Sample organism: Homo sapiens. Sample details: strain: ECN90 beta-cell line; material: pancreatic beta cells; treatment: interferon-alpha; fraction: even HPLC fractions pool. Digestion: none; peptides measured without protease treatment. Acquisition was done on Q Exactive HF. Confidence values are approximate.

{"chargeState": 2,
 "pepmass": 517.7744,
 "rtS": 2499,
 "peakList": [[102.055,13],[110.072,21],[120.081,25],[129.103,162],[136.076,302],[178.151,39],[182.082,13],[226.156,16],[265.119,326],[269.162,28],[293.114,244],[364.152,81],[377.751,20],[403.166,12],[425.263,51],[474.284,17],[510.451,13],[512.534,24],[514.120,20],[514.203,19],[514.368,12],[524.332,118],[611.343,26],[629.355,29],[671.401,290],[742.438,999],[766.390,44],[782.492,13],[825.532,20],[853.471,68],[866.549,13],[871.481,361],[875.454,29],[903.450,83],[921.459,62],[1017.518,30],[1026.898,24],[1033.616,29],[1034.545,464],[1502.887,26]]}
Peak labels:
- 742.438: y6
- 1034.545: prec
- 871.481: y7
- 265.119: a2
- 136.076: imm Y
- 671.401: y5
- 293.114: b2
- 524.332: y4
- 903.450: b7
- 364.152: b3
- 853.471: y7-H2O
- 425.263: y3
- 766.390: b6
- 875.454: a7
- 269.162: y2
- 120.081: imm F
- 110.072: imm H
- 474.284: int(AFVR)
- 102.055: imm E
Leading candidate: YEAFVRHI (0.99)
Modifications: none; Calculated mass: 1033.5345 Da; Explained intensity: 85%; Bond coverage: 7 of 7; Protein match: Myosin light polypeptide 6 (MYL6, P60660); Position in protein: 141-148; Organism: Homo sapiens; Observed mass: 1033.534 Da